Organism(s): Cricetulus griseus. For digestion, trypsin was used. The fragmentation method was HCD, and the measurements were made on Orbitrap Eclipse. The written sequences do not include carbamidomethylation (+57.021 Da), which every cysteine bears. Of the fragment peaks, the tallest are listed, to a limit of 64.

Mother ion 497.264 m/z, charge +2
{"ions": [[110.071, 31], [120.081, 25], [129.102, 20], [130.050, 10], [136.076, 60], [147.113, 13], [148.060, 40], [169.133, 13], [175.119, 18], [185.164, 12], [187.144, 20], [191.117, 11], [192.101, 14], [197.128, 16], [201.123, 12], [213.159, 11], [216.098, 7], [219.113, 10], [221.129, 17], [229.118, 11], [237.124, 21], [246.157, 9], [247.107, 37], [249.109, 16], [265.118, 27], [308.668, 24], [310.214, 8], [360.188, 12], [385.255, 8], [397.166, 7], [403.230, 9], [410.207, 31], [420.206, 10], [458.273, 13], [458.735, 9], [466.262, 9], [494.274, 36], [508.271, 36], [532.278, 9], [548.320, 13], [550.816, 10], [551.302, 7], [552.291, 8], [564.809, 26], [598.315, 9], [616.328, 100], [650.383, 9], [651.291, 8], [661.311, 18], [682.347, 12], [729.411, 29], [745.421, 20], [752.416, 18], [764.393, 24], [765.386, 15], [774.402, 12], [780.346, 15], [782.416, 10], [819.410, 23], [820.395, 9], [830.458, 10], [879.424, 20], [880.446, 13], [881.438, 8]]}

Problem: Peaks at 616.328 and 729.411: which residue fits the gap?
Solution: The step is 113.083; leucine or isoleucine (L/I) has residue mass 113.084 and matches it.

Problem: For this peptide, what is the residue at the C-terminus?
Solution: Lysine [K].

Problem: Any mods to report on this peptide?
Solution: No, nothing to report.

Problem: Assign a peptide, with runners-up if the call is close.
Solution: YTLPVTDGK
Confidence in the match: 0.99

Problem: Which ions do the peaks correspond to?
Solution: y6 = 616.328, imm(Y) = 136.076, b2-H2O = 247.107, y7 = 729.411, b2 = 265.118, y6++ = 308.668, a2 = 237.124, y1-H2O = 129.102, y1 = 147.113, b3-H2O = 360.188, y8 = 830.458, y4 = 420.206, y6-H2O = 598.315, LPV internal = 310.214
Looks chimeric with: LDSEYPLR, 2+, precursor 496.75. Ions: y1 = 175.119, b2 = 229.118, y3 = 385.255, y4 = 548.320, y6 = 764.393, y7 = 879.424